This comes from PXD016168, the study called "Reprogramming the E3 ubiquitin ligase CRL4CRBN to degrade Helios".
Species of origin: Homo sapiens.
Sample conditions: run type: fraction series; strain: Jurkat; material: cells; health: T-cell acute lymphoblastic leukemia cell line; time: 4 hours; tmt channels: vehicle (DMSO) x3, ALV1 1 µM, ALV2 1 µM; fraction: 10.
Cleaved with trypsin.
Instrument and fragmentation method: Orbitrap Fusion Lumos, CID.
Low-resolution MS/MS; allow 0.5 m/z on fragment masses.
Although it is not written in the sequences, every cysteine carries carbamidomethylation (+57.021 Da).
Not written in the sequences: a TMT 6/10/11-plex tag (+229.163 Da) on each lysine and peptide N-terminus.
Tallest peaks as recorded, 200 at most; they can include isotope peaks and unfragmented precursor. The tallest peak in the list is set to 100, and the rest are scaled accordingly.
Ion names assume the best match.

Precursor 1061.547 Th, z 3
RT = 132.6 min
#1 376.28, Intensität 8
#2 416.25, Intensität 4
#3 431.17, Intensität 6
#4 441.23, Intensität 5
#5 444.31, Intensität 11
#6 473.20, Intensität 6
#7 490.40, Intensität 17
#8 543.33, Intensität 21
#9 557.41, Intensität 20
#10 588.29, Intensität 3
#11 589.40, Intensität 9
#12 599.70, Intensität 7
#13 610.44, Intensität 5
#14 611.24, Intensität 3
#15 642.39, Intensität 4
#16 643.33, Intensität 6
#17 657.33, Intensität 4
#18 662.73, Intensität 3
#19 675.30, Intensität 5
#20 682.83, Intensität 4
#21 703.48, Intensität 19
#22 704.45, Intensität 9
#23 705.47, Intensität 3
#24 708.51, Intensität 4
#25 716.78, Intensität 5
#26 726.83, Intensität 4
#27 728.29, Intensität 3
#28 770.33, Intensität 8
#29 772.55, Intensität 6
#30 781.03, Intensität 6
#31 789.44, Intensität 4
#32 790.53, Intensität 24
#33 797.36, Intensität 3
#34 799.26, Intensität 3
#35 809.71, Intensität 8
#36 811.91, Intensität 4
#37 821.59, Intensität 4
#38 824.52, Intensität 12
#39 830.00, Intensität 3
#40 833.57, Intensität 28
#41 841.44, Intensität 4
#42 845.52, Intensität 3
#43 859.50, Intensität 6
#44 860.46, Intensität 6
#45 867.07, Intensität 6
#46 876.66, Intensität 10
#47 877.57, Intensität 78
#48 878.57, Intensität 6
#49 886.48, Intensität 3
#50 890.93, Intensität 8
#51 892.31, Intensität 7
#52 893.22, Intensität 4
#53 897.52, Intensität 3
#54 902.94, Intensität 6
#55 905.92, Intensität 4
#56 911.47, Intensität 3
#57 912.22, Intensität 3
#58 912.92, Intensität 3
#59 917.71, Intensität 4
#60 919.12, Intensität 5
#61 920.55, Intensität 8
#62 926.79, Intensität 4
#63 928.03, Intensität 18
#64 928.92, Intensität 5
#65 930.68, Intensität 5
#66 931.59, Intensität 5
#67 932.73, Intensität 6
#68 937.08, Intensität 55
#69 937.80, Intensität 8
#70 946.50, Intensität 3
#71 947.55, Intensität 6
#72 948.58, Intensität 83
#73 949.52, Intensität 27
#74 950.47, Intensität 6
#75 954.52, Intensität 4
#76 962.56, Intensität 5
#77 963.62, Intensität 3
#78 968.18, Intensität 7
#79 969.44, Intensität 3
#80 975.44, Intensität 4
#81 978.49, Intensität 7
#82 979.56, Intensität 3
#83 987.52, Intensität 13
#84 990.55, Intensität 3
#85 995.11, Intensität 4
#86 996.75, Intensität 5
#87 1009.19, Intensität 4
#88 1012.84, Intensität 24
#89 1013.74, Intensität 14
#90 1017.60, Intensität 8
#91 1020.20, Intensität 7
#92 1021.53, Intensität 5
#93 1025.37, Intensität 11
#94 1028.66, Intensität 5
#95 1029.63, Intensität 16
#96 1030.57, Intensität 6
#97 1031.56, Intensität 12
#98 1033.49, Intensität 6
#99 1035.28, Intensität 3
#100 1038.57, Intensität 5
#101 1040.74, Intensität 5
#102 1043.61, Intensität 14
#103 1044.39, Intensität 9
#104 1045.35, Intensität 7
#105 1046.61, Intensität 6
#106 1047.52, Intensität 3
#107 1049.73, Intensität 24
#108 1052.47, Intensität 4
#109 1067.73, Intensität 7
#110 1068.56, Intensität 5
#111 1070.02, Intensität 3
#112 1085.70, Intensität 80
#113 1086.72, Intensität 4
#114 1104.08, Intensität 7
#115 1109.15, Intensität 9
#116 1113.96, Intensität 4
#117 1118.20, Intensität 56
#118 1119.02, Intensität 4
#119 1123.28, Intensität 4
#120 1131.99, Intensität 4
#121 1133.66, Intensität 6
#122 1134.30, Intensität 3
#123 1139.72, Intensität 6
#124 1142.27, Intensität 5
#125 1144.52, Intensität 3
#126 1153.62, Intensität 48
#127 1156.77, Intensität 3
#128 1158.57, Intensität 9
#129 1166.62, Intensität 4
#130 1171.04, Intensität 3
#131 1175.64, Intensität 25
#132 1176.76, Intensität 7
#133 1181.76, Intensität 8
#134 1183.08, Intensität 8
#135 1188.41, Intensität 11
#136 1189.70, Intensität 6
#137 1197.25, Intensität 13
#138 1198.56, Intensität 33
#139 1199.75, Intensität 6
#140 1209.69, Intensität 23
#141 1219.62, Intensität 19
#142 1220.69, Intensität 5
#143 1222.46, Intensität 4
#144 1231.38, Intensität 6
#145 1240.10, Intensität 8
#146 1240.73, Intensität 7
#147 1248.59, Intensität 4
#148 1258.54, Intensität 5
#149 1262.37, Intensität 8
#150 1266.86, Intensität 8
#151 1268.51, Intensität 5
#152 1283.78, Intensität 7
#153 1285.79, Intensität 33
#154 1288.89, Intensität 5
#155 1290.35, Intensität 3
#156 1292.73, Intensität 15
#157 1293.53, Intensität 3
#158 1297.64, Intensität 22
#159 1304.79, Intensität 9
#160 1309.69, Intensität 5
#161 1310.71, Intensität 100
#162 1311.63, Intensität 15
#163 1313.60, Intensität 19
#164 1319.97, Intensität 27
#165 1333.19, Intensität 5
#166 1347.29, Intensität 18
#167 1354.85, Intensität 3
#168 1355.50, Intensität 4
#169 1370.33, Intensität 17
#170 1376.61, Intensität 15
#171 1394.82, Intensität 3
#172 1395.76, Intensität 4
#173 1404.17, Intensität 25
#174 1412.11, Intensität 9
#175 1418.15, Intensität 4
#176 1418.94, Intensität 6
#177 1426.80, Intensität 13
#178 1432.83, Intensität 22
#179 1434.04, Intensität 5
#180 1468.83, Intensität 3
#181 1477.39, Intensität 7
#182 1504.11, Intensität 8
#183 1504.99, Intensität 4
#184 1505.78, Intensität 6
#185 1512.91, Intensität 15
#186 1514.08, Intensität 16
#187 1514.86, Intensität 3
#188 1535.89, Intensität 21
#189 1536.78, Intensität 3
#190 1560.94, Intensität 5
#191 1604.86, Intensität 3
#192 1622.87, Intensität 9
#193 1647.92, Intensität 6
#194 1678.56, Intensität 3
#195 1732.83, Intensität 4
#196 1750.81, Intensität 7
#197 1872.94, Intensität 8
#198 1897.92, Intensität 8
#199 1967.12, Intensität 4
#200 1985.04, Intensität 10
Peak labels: y1 at 376.28, y2 at 490.40, y3 at 589.40, y4 at 703.48, y5 at 790.53, y6 at 877.57, y7 at 948.58, y8 at 1085.70, y8++ at 543.33, y9 at 1198.56, y10 at 1285.79, y11 at 1432.83, y12 at 1560.94, y12++ at 781.03, y13 at 1647.92, y13++ at 824.52, y15++ at 937.08, y16++ at 987.52, y19++ at 1175.64, y21++ at 1313.60, y22++ at 1370.33, y23++ at 1426.80, b2 at 444.31, b3 at 557.41, b5 at 833.57, b6 at 920.55, b8 at 1209.69, b9 at 1310.71, b11 at 1535.89, b12 at 1622.87, b14 at 1897.92, b15 at 1985.04, b17++ at 1118.20, b18++ at 1153.62, b19++ at 1197.25, b21++ at 1297.64, b22++ at 1347.29, b23++ at 1404.17, y9-NH3 at 1181.76, y15-H2O++ at 928.03, y21-H2O++ at 1304.79, b7-H2O at 1031.56, b9-H2O at 1292.73, b17-H2O++ at 1109.15, b7 or b16++ at 1049.73, y6 isotope at 878.57, y8 isotope at 1086.72, y9 isotope at 1199.75, b9-H2O isotope at 1293.53, b9 isotope at 1311.63, b11 isotope at 1536.78
Top hit: TLIFESECTPQSQFSIHASSNVNK
How sure: secure, 99%
Next best: -
PTMs: only the fixed ones
Bond coverage: 20 of 23
Protein match: tRNA (guanine(27)-N(2))-dimethyltransferase (TRMT1L, Q7Z2T5)
Protein's organism: Homo sapiens
Order not fixed by the main ion series: F4-E5, E7-C8, P10-Q11